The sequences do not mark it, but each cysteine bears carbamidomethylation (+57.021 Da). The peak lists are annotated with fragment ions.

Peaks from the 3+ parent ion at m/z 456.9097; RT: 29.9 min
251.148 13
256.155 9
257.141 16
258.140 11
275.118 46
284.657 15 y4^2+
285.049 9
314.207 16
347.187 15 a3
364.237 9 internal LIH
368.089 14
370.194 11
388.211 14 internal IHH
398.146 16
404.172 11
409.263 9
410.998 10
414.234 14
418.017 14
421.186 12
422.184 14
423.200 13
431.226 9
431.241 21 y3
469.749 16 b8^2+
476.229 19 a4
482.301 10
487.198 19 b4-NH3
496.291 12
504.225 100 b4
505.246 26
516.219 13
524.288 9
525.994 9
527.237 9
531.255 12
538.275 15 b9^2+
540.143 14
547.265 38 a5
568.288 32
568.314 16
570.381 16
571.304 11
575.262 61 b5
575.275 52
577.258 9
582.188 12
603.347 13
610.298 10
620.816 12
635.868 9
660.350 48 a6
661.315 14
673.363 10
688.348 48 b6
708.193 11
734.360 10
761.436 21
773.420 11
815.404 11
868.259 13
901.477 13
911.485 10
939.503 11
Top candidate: RSMEALIHHFK [0.99]
PTMs: none; Molecular formula: C61H97N19O15S; Theoretical neutral mass: 1367.7132 Da; Precursor error: -4.3 ppm; Bonds covered: 6 of 10; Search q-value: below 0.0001; Precursor neutral mass: 1367.707 Da

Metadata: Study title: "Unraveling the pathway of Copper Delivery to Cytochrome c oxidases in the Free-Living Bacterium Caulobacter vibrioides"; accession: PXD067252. Derived from Caulobacter vibrioides NA1000. Recorded for this sample: strain: NA1000; material: whole cells. The proteins had been digested by trypsin. MS used: timsTOF Pro.